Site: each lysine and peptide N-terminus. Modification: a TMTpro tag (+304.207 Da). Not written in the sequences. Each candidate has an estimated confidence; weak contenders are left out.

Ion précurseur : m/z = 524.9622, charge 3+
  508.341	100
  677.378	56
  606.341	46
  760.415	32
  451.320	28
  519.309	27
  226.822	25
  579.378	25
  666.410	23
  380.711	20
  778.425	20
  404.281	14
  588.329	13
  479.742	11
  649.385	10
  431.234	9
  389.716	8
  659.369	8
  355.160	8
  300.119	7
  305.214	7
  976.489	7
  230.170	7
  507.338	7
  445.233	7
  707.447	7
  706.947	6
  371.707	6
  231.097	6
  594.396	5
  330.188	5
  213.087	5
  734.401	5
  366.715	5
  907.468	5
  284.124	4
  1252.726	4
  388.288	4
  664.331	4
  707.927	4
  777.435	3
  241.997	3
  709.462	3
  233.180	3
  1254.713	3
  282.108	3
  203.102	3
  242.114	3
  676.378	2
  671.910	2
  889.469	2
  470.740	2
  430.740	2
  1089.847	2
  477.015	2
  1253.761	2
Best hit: VDSATESAGK - 0.99
PTMs: only the fixed ones
Molecular formula: C54[13C]14H115N13[15N]4O24
Theoretical neutral mass: 1571.8652 Da
Precursor error: -0.3 ppm
Share of listed intensity explained: 70%
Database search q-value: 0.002
Protein's organism: Bdellovibrio bacteriovorus
Specificity: one end was not made by the enzyme
Annotated peaks: 203.102 -> internal TE-CO, 213.087 -> internal TE-H2O, 231.097 -> internal TE, 305.214 -> cleaved tag, 389.716 -> y_5-NH3++, 404.281 -> b_1, 451.320 -> y_1, 508.341 -> y_2, 519.309 -> b_2, 579.378 -> y_3, 588.329 -> b_3-H2O, 606.341 -> b_3, 649.385 -> y_4-NH3, 659.369 -> b_4-H2O, 666.410 -> y_4, 677.378 -> b_4, 760.415 -> b_5-H2O, 777.435 -> y_5-H2O, 778.425 -> b_5, 907.468 -> b_6, 976.489 -> b_7-H2O

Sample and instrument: Proteolytic enzyme: trypsin. Source instrument: Orbitrap Fusion Lumos.